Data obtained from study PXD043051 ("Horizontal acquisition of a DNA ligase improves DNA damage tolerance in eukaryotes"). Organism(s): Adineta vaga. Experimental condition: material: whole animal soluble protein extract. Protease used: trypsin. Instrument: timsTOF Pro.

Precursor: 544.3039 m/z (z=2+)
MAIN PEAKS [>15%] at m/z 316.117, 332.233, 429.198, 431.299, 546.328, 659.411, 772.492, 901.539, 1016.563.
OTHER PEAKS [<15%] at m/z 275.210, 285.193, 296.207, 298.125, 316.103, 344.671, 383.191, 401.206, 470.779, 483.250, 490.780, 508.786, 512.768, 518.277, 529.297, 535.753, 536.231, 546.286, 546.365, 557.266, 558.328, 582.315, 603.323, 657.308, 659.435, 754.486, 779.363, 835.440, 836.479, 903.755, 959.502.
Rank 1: ADELIDVGKK - confident, 99%
Modified residues: none
Precursor mass error: +1.1 ppm
Matched intensity: 76%
Observed mass: 1086.593 Da
Order not fixed by the main ion series: none
Fragment assignments:
ion	m/z
y6	659.411
y7	772.492
y5	546.328
y4	431.299
y8	901.539
y3	332.233
b3	316.117
b4	429.198
y9	1016.563
y9^2	508.786
y5-NH3	529.297
int VGK	285.193
b6	657.308
a4	401.206
y2	275.210
y7-H2O	754.486